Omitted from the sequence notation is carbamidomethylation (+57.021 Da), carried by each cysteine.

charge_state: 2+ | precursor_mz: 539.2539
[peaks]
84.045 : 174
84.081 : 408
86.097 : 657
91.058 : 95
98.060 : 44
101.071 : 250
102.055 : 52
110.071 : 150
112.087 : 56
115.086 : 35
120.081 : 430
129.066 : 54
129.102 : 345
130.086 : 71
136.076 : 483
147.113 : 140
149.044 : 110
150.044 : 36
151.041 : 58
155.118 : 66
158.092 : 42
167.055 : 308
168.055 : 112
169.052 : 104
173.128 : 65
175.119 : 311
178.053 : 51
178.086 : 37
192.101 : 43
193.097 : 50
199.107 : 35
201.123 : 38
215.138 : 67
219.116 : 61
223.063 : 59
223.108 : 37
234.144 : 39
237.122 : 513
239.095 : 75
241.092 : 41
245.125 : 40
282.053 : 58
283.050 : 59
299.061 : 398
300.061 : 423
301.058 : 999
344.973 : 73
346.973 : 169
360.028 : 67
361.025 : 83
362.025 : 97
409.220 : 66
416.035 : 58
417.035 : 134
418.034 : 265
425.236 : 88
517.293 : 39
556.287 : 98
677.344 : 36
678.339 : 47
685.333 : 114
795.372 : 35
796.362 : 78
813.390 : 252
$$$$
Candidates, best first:
  TYQEFFSR: 85%
Modified residues: none; Share of listed intensity explained: 31%; Bonds covered: 5 of 7; Source protein: Unconventional myosin-Va (Myo5a, Q9QYF3); Residues: 702-709; Measured neutral mass: 1076.493 Da; Peptide ends: one end was not made by the enzyme
Peak identities: {"84.045": "Imm-E-H2O", "101.071": "Imm-Q", "102.055": "Imm-E", "112.087": "Imm-R-NH3", "120.081": "Imm-F", "136.076": "Imm-Y", "158.092": "y1-NH3", "175.119": "y1", "237.122": "a2", "245.125": "y2-NH3", "409.220": "y3", "556.287": "y4", "685.333": "y5", "795.372": "y6-H2O", "796.362": "y6-NH3", "813.390": "y6"}

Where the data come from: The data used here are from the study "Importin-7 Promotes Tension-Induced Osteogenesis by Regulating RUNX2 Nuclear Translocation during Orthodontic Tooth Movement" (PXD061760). Organism: Rattus norvegicus. Digestion enzyme: trypsin. Acquired on Q Exactive. Fragment m/z values are singly charged equivalents where a charge could be assigned, and as recorded otherwise.